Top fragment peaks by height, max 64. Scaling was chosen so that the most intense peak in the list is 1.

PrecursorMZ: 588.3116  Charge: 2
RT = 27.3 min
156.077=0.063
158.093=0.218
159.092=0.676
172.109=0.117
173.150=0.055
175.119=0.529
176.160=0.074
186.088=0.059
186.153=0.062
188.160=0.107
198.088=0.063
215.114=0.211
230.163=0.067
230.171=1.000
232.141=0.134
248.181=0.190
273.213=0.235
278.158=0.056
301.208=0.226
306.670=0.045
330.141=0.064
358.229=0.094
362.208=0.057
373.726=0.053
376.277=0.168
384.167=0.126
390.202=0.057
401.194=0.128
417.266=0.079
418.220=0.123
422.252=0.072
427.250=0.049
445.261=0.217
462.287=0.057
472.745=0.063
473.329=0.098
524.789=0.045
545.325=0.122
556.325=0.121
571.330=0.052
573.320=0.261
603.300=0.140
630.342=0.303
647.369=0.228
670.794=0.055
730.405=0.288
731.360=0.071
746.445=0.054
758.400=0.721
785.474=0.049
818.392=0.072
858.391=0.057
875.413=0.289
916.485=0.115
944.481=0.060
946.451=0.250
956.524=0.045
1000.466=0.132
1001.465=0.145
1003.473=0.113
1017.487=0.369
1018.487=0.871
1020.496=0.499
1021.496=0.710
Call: (tmt)-AGSQGQWGR (almost certain, 99%)
Elemental formula: C47[13C]4H79N16[15N]O15; Precursor error: +3.4 ppm; Organism: Mus musculus; Order not fixed by the main ion series: none
Fragment ions: y1-NH3 158.093 | immonium W 159.092 | y1 175.119 | int. QG 186.088 | y2-NH3 215.114 | tag ion 230.171 | y2 232.141 | a1 273.213 | b1 301.208 | int. GSQG 330.141 | b2 358.229 | y3-NH3 401.194 | a3 417.266 | y3 418.220 | b3-H2O 427.250 | b3 445.261 | a4 545.325 | b4 573.320 | y5 603.300 | b5 630.342 | a6 730.405 | y6 731.360 | b6 758.400 | y7 818.392 | y8-NH3 858.391 | y8 875.413 | a7 916.485 | b7 944.481

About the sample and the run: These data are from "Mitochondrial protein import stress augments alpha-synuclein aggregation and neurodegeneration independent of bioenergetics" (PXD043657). Biological source: Mus musculus. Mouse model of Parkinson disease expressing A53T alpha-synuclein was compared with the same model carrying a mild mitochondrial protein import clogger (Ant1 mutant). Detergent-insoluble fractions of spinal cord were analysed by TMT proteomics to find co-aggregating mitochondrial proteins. Sample details: material: spinal cord, Triton X-100 insoluble fraction; extract: 0.5% Triton X-100 insoluble fraction. For digestion, trypsin was used. Data acquired on Orbitrap Fusion Lumos.